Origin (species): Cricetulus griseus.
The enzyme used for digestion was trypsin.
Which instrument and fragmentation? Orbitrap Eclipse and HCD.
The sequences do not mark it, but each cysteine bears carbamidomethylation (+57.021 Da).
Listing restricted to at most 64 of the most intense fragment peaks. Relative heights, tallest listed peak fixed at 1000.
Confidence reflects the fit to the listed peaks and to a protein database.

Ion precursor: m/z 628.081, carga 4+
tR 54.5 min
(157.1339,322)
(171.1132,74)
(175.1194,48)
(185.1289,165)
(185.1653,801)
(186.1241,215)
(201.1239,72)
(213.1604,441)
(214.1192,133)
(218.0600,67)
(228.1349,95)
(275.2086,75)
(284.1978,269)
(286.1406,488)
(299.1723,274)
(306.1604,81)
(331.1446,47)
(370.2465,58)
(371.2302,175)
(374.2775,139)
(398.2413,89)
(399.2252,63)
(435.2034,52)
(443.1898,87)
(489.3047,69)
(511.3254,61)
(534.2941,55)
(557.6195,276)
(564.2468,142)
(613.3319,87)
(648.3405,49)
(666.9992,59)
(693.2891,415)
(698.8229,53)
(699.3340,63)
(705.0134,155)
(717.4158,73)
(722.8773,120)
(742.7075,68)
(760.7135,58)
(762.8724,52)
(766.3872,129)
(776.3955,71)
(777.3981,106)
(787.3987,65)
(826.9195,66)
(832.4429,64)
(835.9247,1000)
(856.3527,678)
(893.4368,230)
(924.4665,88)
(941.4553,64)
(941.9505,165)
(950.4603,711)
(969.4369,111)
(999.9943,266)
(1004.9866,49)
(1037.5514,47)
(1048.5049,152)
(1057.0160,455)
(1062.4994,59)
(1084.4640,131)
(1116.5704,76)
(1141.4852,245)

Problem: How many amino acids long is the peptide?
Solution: Residue count: 22.

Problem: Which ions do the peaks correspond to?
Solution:
* 275.21 = y2 +KK
* 374.28 = y3 +V
* 489.30 = y4 +D
* 717.42 = y6 +ID
* 832.44 = y7 +D
* 1116.57 = y9 +FH
* 722.88 = y12^2+ +AEK
* 787.40 = y13^2+ +E
* 835.92 = y14^2+ +P
* 557.62 = y14^3+
* 893.44 = y15^2+ +D
* 950.46 = y16^2+ +N
* 999.99 = y17^2+ +V
* 667.00 = y17^3+
* 1057.02 = y18^2+ +N
* 705.01 = y18^3+
* 742.71 = y19^3+ +I
* 766.39 = y20^3+ +A
* 213.16 = b2 +VI
* 284.20 = b3 +A
* 511.33 = b5 +IN
* 826.92 = y14-H2O^2+
* 941.46 = y16-H2O^2+
* 941.95 = y16-NH3^2+
* 1048.50 = y18-NH3^2+
* 185.17 = a2
* 157.13 = int IA-CO
* 185.13 = int IA
* 186.12 = int NV-CO
* 214.12 = int NV
* 228.13 = int IN
* 299.17 = int AIN
* 398.24 = int AINV
* 443.19 = int NVND

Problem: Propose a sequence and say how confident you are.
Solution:
  VIAINVNDPEAEKFHDIDDVKK: 0.99
Probable second peptide in the scan: LGDLYEEEMR [z=2] - b2 171.11, y1 175.12, b3 286.14, y2 306.16, b4 399.23, y3 435.20, y4 564.25, y5 693.29, y6 856.35, y7 969.44, y8 1084.46, y9 1141.49